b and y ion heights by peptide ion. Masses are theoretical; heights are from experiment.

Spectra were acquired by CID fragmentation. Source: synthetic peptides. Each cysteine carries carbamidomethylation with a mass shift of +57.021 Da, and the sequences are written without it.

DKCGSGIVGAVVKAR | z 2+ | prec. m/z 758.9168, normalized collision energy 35
244.13	2	b2
246.16	4	y2
350.73	1	y7 2+
374.25	8	y3
400.26	1	y8 2+
404.16	7	b3
409.20	1	b8 2+
437.71	1	b9 2+
461.18	2	b4
473.23	13	b10 2+
473.32	13	y4
485.31	3	y10 2+
528.83	3	y11 2+
548.21	5	b5
557.34	3	y12 2+
572.29	11	b12 2+
572.39	11	y5
605.23	3	b6
636.34	4	b13 2+
637.36	53	y13 2+
643.42	16	y6
671.86	4	b14 2+
700.45	100	y7
701.40	87	y14 2+
718.32	21	b7
799.51	62	y8
817.39	13	b8
874.41	3	b9
912.60	11	y9
945.45	4	b10
969.62	27	y10
1044.51	7	b11
1056.65	13	y11
1113.67	39	y12
1143.58	7	b12
1271.68	4	b13
1273.70	18	y13
1342.71	5	b14
1401.80	1	y14

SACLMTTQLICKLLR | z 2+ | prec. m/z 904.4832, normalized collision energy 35
288.20	5	y2
319.11	12	b3
401.29	14	y3
432.19	12	b4
458.29	2	y7 2+
522.32	3	y8 2+
529.38	15	y4
563.23	30	b5
623.37	11	y10 2+
664.28	5	b6
688.89	12	y11 2+
689.41	78	y5
704.34	3	b12 2+
745.43	28	y12 2+
760.89	4	b13 2+
765.33	5	b7
802.50	54	y6
817.43	10	b14 2+
825.45	60	y13 2+
860.97	16	y14 2+
893.39	3	b8
915.58	49	y7
1006.47	15	b9
1043.64	51	y8
1119.55	9	b10
1144.69	65	y9
1245.73	100	y10
1279.58	4	b11
1376.78	43	y11
1407.68	2	b12
1489.86	10	y12
1520.76	9	b13
1633.85	10	b14
1649.89	1	y13

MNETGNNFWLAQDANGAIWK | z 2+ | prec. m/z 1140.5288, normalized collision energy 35
333.19	4	y2
375.13	1	b3
446.28	5	y3
476.18	2	b4
517.31	3	y4
533.20	1	b5
537.27	1	y10 2+
574.33	9	y5
647.25	3	b6
688.38	10	y6
759.41	14	y7
760.39	4	y13 2+
761.29	5	b7
817.41	1	y14 2+
874.43	43	y15 2+
874.44	43	y8
902.94	2	y16 2+
908.36	12	b8
953.47	7	y17 2+
1002.50	39	y9
1017.99	7	y18 2+
1073.54	100	y10
1094.44	10	b9
1186.62	71	y11
1207.52	15	b10
1278.56	10	b11
1372.70	68	y12
1406.62	9	b12
1519.77	22	y13
1521.64	9	b13
1592.68	3	b14
1633.81	9	y14
1706.72	5	b15
1747.86	4	y15
1763.74	2	b16
1804.88	10	y16
1834.78	4	b17
1905.92	3	y17
1947.87	9	b18

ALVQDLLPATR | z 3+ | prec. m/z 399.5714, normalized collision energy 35
174.11	1	y3 2+
175.12	1	y1
185.13	4	b2
222.63	63	y4 2+
276.17	1	y2
279.17	3	y5 2+
284.20	1	b3
335.72	1	y6 2+
347.20	4	y3
393.23	2	y7 2+
444.26	100	y4
457.26	2	y8 2+
506.79	8	y9 2+
527.28	2	b5
557.34	3	y5
563.33	1	y10 2+
640.37	52	b6
670.42	1	y6
753.45	27	b7
785.45	1	y7
850.50	1	b8
921.54	1	b9

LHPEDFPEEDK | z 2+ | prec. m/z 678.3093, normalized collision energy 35
251.15	27	b2
262.14	1	y2
309.14	1	y5 2+
348.20	1	b3
391.18	1	y3
440.19	1	y7 2+
477.25	1	b4
520.22	1	y4
547.74	1	b9 2+
553.24	6	y9 2+
592.27	3	b5
605.26	1	b10 2+
617.28	2	y5
621.77	6	y10 2+
739.34	2	b6
764.35	6	y6
836.39	1	b7
879.37	1	y7
965.44	1	b8
1008.42	1	y8
1094.48	2	b9
1105.47	100	y9
1209.51	1	b10
1242.53	1	y10

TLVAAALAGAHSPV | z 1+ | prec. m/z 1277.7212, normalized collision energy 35
439.23	2	y4
456.28	1	b5
510.27	1	y5
527.32	1	b6
567.29	3	y6
638.33	3	y7
640.40	2	b7
711.44	3	b8
751.41	2	y8
768.46	7	b9
822.45	2	y9
839.50	9	b10
893.48	2	y10
964.52	2	y11
976.56	27	b11
1063.59	100	y12
1160.64	5	b13

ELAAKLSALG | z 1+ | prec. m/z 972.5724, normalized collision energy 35
314.17	12	b3
347.19	1	y4
385.21	39	b4
460.28	3	y5
513.30	100	b5
588.37	15	y6
626.39	73	b6
659.41	17	y7
713.42	43	b7
730.45	11	y8
784.46	97	b8
843.53	2	y9
897.54	72	b9